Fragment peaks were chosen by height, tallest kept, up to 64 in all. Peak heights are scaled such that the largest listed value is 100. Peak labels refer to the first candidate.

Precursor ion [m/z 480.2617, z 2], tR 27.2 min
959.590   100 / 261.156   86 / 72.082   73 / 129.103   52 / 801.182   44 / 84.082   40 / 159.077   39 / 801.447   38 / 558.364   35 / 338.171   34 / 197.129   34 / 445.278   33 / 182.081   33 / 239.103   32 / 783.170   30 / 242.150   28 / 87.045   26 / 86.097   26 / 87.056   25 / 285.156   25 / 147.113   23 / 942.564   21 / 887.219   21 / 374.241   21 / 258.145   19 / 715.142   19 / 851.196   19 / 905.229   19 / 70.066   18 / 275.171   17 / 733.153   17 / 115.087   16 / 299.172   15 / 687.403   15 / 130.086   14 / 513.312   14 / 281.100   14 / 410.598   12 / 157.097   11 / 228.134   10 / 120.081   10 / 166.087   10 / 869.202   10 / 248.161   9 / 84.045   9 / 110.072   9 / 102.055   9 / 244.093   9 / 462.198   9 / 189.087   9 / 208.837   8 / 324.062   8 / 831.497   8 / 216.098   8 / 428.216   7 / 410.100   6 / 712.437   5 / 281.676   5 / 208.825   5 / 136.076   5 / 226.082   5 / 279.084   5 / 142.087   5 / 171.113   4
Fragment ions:
147.113	y_1+ +K
275.171	y_2+ +Q
374.241	y_3+ +V
445.278	y_4+ +A
558.364	y_5+ +L
687.403	y_6+ +E
801.447	y_7+ +N
159.077	b_2+ +SA
129.103	y_1-H2O+
130.086	y_1-NH3+
258.145	y_2-NH3+
299.172	AVQ internal
428.216	ANEL internal
72.082	V immonium
84.045	E-H2O immonium
84.082	K-NH3 immonium
86.097	L/I immonium
87.056	N immonium
102.055	E immonium
What it could be:
1. SANELAVQK (confidence 0.99)
PTMs: none
Elemental formula: C40H70N12O15
Error: +0.5 ppm
Bonds covered: 7 of 8
Taxon: Homo sapiens
Observed mass: 958.509 Da

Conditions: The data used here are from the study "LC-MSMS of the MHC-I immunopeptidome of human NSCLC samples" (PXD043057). The origin of the sample is Homo sapiens. Sample conditions: material: lung tumor tissue; clinical group: non-small cell lung carcinoma; extract: MHC class I immunoprecipitation (W6/32), eluted peptides. Enzyme: none (no digestion step). MS used: orbitrap.